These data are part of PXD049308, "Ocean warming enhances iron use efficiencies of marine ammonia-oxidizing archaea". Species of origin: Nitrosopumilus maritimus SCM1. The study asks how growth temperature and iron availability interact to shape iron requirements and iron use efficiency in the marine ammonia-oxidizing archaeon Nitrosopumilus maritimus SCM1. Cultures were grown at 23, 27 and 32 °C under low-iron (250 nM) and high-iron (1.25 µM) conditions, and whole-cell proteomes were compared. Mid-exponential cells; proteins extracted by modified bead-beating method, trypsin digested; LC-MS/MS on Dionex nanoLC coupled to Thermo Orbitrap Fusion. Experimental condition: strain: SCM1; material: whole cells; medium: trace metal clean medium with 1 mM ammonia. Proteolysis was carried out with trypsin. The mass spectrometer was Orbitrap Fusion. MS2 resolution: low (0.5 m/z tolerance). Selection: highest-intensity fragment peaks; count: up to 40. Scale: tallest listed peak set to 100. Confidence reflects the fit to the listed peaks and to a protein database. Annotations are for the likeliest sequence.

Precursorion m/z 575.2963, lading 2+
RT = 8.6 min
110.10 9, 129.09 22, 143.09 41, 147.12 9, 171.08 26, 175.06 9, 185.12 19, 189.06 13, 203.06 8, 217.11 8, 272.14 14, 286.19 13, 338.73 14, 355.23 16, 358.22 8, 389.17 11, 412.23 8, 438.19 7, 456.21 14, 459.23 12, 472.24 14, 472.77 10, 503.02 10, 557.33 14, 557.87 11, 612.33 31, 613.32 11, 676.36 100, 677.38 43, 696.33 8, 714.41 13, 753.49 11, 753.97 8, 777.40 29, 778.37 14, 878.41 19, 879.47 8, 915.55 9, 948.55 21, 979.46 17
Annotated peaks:
129.09 → y1-H2O
143.09 → a2
147.12 → y1
171.08 → b2
272.14 → b3
338.73 → y6(2+)
355.23 → b4-H2O
389.17 → y7(2+)
456.21 → b5-H2O
676.36 → y6
677.38 → y6 13C
777.40 → y7
778.37 → y7 13C
878.41 → y8
879.47 → y8 13C
979.46 → y9
Peptide call: GITTTPVDM[Oxidation]AK (prob. 99%)
Formula: C48H84N12O18S
Calculated mass: 1148.5747 Da
Precursor error: +2.9 ppm
Measured neutral mass: 1148.578 Da
Residues the ladder does not order: G1-I2, P6-A10